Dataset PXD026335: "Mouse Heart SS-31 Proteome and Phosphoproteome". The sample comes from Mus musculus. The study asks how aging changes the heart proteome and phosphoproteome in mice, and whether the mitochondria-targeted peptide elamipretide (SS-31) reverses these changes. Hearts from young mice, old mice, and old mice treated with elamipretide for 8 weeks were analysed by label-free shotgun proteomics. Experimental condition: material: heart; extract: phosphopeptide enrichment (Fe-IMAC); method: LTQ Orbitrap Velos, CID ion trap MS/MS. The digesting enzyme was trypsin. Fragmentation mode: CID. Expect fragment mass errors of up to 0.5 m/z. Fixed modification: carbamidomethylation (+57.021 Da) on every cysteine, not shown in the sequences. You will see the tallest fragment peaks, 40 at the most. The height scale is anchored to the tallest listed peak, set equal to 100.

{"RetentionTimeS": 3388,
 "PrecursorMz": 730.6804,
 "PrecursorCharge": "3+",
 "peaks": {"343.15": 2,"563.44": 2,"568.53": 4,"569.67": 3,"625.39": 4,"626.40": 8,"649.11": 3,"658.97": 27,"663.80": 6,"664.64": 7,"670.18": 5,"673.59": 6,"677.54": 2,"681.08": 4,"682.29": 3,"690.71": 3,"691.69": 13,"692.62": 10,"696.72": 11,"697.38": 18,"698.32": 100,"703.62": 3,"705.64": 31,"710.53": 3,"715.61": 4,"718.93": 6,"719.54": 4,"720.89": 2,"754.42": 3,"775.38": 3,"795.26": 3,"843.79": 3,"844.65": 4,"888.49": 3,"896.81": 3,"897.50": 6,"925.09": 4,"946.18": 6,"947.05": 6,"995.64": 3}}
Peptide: TDTGEHLGLQFQQS[Phospho]PKPAR
Chance of being right: 0.99
Close rivals: n/a
Molecular formula: C91H145N28O33P; Monoisotopic mass: 2189.0266 Da; Share of listed intensity explained: 48%; Bonds covered: 6 of 18; Taxon: Mus musculus; Precursor neutral mass: 2189.019 Da; Peptide ends: one end was not made by the enzyme; Order not fixed by the main ion series: T3-H6, G8-S14, P15-K16, P17-R19
Peak labels: {"y3": 343.15, "y5": 568.53, "y12++": 718.93, "y13++": 775.38, "y17+++": 658.97, "y18+++": 697.38, "b7": 754.42, "prec-H3PO4+++": 698.32}